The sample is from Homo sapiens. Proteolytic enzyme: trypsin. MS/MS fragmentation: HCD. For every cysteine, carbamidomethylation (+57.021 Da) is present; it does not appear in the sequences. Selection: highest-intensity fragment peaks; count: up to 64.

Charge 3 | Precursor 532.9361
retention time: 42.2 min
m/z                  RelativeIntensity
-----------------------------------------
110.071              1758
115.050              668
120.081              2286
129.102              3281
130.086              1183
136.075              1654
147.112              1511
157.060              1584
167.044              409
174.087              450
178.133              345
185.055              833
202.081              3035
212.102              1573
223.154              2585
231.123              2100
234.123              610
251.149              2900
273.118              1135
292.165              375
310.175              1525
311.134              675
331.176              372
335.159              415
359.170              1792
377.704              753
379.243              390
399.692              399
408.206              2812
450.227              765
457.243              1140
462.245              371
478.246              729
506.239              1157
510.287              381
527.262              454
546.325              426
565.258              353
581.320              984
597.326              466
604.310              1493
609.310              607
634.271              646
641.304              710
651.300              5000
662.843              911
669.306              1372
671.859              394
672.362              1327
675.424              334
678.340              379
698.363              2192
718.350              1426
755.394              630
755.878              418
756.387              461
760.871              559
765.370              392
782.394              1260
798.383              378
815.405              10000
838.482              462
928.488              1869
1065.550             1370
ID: SNAMKHLPNFFYK (99%)
Mods: none
Formula: C75H109N19O18S
Precursor mass error: -3.4 ppm
Bonds covered: 11 of 12
Species: Homo sapiens
Ion assignments:
  110.071 Imm-H
  120.081 Imm-F
  129.102 y1-18
  130.086 y1-17
  136.075 Imm-Y
  147.112 y1
  174.087 a2
  185.055 b2-17
  202.081 b2
  212.102 int(PN)
  223.154 int(HL-28)
  251.149 int(HL)
  273.118 b3
  292.165 y2-18
  310.175 y2
  331.176 int(AMK)
  335.159 b6^2
  359.170 int(PNF)
  379.243 int(KHL)
  399.692 y6-17^2
  408.206 y6^2
  457.243 y3
  462.245 int(HLPN)
  506.239 int(PNFF)
  510.287 int(MKHL)
  527.262 prec-17^3
  597.326 y9^2
  604.310 y4
  651.300 b6-18
  662.843 y10^2
  669.306 b6
  698.363 y11^2
  718.350 y5
  765.370 b7-17
  782.394 b7
  798.383 y6-17
  815.405 y6
  928.488 y7
  1065.550 y8